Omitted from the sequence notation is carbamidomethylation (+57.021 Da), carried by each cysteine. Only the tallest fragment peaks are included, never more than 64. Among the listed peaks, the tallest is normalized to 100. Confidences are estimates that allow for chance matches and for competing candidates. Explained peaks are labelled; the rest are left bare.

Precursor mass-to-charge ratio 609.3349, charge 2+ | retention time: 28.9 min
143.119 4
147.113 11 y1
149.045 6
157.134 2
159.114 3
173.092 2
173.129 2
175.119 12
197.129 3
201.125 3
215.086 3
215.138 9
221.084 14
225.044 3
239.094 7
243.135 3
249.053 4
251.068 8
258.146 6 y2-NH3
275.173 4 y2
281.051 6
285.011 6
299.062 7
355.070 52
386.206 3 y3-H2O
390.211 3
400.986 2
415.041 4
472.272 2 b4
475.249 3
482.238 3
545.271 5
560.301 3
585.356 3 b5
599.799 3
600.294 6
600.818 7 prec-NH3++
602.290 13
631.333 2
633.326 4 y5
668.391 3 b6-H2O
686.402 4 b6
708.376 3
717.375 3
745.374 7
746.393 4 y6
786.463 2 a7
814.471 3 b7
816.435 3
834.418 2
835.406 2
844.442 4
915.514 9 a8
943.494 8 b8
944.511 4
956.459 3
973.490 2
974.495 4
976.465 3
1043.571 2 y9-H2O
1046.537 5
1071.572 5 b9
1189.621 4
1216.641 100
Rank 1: RFPALTQEQK
Estimated confidence: confident
Modifications: none; Calculated monoisotopic mass: 1216.6564 Da; Error: -1.0 ppm; Bond coverage: 6 of 9; Species: Homo sapiens; Neutral mass: 1216.655 Da; Peptide ends: one end was not made by the enzyme

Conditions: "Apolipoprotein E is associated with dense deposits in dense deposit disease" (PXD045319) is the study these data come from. Taxonomy: Homo sapiens. Recorded for this sample: material: laser-microdissected glomeruli (FFPE kidney biopsy); clinical group: C3 glomerulonephritis. Cleaved with trypsin.